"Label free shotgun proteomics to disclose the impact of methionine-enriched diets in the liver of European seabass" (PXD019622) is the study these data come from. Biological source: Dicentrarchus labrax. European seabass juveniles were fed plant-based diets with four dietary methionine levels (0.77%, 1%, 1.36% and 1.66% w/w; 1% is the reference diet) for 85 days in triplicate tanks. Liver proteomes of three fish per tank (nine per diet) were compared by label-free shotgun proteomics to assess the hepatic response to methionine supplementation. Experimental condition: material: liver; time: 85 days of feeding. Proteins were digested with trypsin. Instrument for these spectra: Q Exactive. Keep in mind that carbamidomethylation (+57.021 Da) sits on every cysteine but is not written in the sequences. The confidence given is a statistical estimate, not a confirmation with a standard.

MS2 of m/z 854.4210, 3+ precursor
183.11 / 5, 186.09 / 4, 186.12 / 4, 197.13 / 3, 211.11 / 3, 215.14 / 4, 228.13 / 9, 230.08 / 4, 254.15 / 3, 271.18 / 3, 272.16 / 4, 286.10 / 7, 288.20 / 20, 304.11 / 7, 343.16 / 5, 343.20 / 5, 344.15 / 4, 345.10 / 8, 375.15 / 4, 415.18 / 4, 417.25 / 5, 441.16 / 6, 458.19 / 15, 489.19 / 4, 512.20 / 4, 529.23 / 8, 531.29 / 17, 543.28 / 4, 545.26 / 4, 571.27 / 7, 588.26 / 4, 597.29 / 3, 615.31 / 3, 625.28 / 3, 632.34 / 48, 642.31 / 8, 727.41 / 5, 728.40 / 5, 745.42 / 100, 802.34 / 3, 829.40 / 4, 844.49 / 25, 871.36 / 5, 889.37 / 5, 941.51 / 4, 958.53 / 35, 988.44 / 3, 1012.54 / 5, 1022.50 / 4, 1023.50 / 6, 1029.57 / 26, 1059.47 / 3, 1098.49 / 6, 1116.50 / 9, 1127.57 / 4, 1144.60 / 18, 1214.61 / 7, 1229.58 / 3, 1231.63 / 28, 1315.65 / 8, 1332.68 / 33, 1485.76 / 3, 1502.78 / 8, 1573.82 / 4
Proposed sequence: LNDDLACSVAGITSDANVLTNELR [confident]
Modified residues: only the fixed ones; Calculated mass: 2560.2439 Da; Cleavages seen: 21 of 23; From protein: Proteasome subunit alpha type (LOC127351141, A0A8C4I413); Observed mass: 2560.241 Da
Peak identities: y6 (745.42), y5 (632.34), y8 (958.53), y12 (1332.68), y11 (1231.63), y9 (1029.57), y7 (844.49), y2 (288.20), y10 (1144.60), y4 (531.29), b4 (458.19), b11 (1116.50), b2 (228.13), int. NDD (345.10), b6 (642.31), y12-NH3 (1315.65), y14 (1502.78), int. TSD-H2O (286.10), y11-NH3 (1214.61), b5 (571.27), int. TSD (304.11), b4-NH3 (441.16), b11-H2O (1098.49), y3 (417.25), b8-H2O (871.36), y6-NH3 (728.40), b3 (343.16), y9-NH3 (1012.54), b8 (889.37), int. AGIT (343.20), y6-H2O (727.41), int. GIT (272.16), a5 (543.28), y10-NH3 (1127.57), y8-NH3 (941.51), y15 (1573.82), int. ND (230.08), int. AN (186.09), int. DDL (344.15), int. TSDA (375.15), int. IT (215.14), int. DDLA (415.18), y5-NH3 (615.31), y2-NH3 (271.18), b12 (1229.58), b7 (802.34), b6-NH3 (625.28), y14-NH3 (1485.76), b9 (988.44), b2-NH3 (211.11), b10 (1059.47), int. IT-H2O (197.13), int. GIT-H2O (254.15)